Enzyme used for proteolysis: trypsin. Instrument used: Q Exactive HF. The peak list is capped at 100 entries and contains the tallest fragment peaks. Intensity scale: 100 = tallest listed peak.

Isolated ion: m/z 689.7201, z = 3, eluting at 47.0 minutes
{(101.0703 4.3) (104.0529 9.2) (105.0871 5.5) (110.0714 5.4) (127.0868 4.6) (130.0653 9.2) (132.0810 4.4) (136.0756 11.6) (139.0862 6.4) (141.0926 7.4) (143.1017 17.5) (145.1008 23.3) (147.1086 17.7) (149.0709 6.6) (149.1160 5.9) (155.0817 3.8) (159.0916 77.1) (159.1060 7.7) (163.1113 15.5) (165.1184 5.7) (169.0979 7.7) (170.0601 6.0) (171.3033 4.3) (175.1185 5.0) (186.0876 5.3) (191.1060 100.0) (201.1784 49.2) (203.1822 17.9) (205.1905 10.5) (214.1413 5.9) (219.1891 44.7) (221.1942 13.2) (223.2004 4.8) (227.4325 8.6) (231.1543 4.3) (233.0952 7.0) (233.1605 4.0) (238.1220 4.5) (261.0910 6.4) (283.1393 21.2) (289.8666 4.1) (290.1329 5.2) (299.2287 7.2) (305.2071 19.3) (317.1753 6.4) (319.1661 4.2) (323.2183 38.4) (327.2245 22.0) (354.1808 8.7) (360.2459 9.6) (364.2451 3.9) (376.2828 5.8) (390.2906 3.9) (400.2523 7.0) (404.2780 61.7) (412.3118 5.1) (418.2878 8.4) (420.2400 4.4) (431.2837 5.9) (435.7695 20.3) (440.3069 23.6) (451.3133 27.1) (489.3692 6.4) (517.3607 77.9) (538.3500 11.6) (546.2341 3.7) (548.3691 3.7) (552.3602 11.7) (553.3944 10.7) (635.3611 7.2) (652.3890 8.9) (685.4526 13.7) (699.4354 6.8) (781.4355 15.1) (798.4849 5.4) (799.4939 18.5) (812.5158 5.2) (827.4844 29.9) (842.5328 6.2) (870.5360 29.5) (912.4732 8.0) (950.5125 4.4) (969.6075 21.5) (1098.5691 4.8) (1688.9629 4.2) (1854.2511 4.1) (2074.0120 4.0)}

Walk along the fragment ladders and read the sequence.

The precursor is at m/z 689.7201, its charge is 3+, and its neutral mass is 2066.138 Da.

From the C-terminus, the y series, with water plus one proton (19.018) as its origin:
y1 451.3133: +432.2955 = K(+304.21)
y2 538.3500: +87.0367 = S
y3 652.3890: +114.0390 = N
y4 781.4355: +129.0465 = E
y5 912.4732: +131.0377 = M
y6 1098.5691: +186.0959 = W
Final y -> MH+: 968.58 = residues left unassigned

b series from the N-terminal end, starting value H+ (1.007):
b1 404.2780: +403.2707 = V with the terminal +304.21
b2 517.3607: +113.0827 = L/I
b4 685.4526: +168.0919 = a gap, perhaps A + P
b5 799.4939: +114.0413 = N
b6 870.5360: +71.0421 = A
b7 969.6075: +99.0715 = V

That gives (+304.21)-VL[168.0919]NAVWMENSK(+304.21); these steps do not settle the rest. Leu and Ile weigh the same, so both are written L.

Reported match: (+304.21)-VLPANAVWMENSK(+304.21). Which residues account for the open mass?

168.0919 = PA (calculated 168.090)
Calculated mass 2066.144 Da; observed 2066.138 Da.

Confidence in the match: high
Annotation:
imm(M) 104.0529
imm(W) 159.0916
internal PAN 283.1393
a1 376.2828
b1 404.2780
y1 451.3133
a2 489.3692
b2 517.3607
y2 538.3500
internal VWME 546.2341
y3-NH3 635.3611
y3 652.3890
b4 685.4526
y4 781.4355
b5 799.4939
a6 842.5328
b6 870.5360
y5 912.4732
b7 969.6075
y6 1098.5691